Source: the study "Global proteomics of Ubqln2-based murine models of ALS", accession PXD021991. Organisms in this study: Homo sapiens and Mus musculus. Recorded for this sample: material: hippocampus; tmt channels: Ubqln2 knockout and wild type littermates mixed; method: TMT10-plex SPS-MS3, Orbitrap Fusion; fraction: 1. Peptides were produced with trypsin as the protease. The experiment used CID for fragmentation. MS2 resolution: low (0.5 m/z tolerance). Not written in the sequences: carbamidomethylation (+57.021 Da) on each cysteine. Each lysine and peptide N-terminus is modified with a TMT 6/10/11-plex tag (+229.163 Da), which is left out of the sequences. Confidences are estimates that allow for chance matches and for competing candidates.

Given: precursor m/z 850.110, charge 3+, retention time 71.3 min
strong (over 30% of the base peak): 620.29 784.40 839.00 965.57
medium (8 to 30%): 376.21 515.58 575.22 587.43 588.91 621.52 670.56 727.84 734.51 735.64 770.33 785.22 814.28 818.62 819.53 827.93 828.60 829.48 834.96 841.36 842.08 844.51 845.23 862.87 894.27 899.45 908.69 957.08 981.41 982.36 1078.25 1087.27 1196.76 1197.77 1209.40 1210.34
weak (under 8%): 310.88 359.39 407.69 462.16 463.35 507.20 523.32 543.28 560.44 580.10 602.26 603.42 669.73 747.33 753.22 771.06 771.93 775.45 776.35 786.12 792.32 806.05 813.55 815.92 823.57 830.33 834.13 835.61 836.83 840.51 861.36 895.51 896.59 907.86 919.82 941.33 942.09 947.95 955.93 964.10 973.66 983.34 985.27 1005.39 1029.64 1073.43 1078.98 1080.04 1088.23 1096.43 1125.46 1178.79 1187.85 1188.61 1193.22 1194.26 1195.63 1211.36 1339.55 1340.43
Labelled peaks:
y1 +K	376.21
y2 +F	523.32
y3 +P	620.29
y4 +N	734.51
y5 +C	894.27
y8 +NNS	1209.40
b1 +K	587.43
b3 +PE	813.55
b5 +ES	1029.64
b5(2+)	515.58
b6(2+) +F	588.91
b7 +Y	1339.55
b7(2+)	670.56
b8(2+) +N	727.84
b9(2+) +N	784.40
b10(2+) +S	827.93
b11(2+) +C	907.86
b14(2+) +NPF	1087.27
y6 or y14(2+)	981.41
y4 iso1	735.64
b7 iso1	1340.43
Possible sequences:
1. KPEESFYNNSCNPFK: firm, 99%
Mods: only the fixed ones; Molecular formula: C106[13C]12H177N24[15N]3O33S; Monoisotopic mass: 2547.3036 Da; Intensity explained: 31%; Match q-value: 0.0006; Protein match: EH domain-binding protein 1 (Ehbp1, Q69ZW3); Protein positions: 298-312; Taxon: Mus musculus; Observed mass: 2547.308 Da; Order not shown by the fragments: P2-E3, E4-S5